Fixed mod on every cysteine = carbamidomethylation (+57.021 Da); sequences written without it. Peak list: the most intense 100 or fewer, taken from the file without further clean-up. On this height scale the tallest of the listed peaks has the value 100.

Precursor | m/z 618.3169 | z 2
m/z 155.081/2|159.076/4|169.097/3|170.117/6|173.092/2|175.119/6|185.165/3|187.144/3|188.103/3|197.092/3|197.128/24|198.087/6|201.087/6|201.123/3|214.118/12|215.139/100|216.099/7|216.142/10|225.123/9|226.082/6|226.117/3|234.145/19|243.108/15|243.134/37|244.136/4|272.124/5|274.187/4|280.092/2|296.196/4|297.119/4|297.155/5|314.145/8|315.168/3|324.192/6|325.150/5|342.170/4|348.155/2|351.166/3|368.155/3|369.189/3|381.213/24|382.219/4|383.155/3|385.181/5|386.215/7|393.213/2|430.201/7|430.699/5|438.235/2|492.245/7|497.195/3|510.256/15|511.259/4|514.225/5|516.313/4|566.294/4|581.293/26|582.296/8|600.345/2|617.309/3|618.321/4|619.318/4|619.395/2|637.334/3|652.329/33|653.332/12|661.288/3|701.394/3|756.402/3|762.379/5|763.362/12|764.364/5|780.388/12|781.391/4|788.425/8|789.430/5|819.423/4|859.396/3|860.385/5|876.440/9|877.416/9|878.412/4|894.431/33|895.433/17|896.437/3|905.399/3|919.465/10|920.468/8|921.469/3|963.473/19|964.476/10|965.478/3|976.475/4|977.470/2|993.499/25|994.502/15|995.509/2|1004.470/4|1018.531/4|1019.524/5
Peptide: EIVNQAAEFSK
How sure: 0.99
PTMs: none
Molecular formula: C54H86N14O19
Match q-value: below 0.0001
Protein's organism: Ruegeria pomeroyi
Residues whose order the peaks leave open: E1-I2, S10-K11
Marked peaks: 173.092 [internal-AE-28] | 201.087 [internal-AE] | 214.118 [internal-VN] | 215.139 [a2] | 216.142 [a2 iso1] | 225.123 [b2-18] | 234.145 [y2] | 243.108 [internal-NQ] | 243.134 [b2] | 244.136 [b2 iso1] | 272.124 [internal-AAE] | 314.145 [internal-NQA] | 324.192 [b3-18] | 348.155 [internal-AEF] | 381.213 [y3] | 382.219 [y3 iso1] | 385.181 [internal-NQAA] | 438.235 [b4-18] | 492.245 [y4-18] | 510.256 [y4] | 511.259 [y4 iso1] | 566.294 [b5-18] | 581.293 [y5] | 582.296 [y5 iso1] | 637.334 [b6-18] | 652.329 [y6] | 653.332 [y6 iso1] | 762.379 [y7-18] | 763.362 [y7-17] | 764.364 [y7-17 iso1] | 780.388 [y7] | 781.391 [y7 iso1] | 894.431 [y8] | 895.433 [y8 iso1] | 896.437 [y8 iso2] | 976.475 [y9-17] | 977.470 [y9-17 iso1] | 993.499 [y9] | 994.502 [y9 iso1] | 995.509 [y9 iso2]
Probable co-eluting peptide: SAISGSTDLEVR, 2+, precursor 617.82. Ions: 159.076 [b2] | 175.119 [y1] | 274.187 [y2] | 516.313 [y4] | 819.423 [y7] | 876.440 [y8] | 963.473 [y9]

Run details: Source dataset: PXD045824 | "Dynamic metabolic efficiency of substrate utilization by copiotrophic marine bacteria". The study covers Alteromonas macleodii and Ruegeria pomeroyi DSS-3. Recorded for this sample: strain: DSS-3; material: cells; medium: glucose + acetate. The proteins were cleaved with trypsin. Which instrument? Orbitrap Fusion.